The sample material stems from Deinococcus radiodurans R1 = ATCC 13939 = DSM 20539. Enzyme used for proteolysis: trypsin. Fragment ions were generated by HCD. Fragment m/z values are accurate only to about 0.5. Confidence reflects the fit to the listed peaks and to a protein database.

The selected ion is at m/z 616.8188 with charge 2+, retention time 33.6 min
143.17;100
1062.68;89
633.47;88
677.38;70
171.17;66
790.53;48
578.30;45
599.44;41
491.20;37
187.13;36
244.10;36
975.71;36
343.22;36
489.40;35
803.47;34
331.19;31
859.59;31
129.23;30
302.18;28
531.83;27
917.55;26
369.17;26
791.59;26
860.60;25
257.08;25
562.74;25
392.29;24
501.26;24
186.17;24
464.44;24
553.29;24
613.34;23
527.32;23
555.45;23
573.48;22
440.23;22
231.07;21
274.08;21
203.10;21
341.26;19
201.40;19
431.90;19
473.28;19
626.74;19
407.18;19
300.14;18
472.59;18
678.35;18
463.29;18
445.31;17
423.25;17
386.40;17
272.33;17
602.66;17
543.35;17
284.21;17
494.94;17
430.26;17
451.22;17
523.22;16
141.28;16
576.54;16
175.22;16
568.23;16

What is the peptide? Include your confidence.
AVSGQLVSC[Carbamidomethyl]PSK
Posterior probability: 99%
Alternatives: -

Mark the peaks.
| m/z | ion |
|---|---|
| 129.23 | y1-H2O |
| 143.17 | a2 |
| 171.17 | b2 |
| 331.19 | y3 |
| 473.28 | y4-H2O |
| 491.20 | y4 |
| 531.83 | y10²⁺ |
| 578.30 | y5 |
| 677.38 | y6 |
| 678.35 | y6 isotope |
| 790.53 | y7 |
| 791.59 | y7 isotope |
| 975.71 | y9 |
| 1062.68 | y10 |

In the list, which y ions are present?
y3, y4, y5, y6, y7, y9 and y10.

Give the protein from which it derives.
Copper amine oxidase-like N-terminal domain-containing protein (DR_1699, Q9RTQ7), residues 61 to 72.

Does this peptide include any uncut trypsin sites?
No site was missed.